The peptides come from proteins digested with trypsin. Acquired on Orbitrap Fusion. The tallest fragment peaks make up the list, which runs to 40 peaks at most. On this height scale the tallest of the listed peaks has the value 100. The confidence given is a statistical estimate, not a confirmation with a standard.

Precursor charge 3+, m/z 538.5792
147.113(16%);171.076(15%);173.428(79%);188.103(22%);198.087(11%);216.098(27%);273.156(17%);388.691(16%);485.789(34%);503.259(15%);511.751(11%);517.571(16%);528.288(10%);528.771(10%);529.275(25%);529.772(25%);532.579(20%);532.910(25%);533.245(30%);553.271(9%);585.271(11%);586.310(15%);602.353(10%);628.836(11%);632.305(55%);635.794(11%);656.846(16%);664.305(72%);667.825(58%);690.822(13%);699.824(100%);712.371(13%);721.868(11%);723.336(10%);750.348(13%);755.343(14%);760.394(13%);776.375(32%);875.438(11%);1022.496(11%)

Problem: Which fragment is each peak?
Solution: 188.103 [a2], 198.087 [b2-H2O], 216.098 [b2], 503.259 [y4], 511.751 [y8++], 532.579 [precursor-H2O+++], 532.910 [precursor-NH3+++], 533.245 [precursor-NH3+++ isotope], 553.271 [y9-CH4SO++], 585.271 [y9++], 632.305 [y5], 635.794 [y10++], 664.305 [y11++], 667.825 [y12-CH4SO++], 690.822 [y12-H2O++], 699.824 [y12++], 750.348 [y13++], 760.394 [y6], 1022.496 [y8]

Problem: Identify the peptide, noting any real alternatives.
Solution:
1) NTAGTM(+15.99)FDKEEQAR | firm, 99%

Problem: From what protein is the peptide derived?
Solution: Amino acid carrier protein (agcS, C0D7L7, [Clostridium] asparagiforme), residues 49 to 62.

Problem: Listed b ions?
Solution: b2.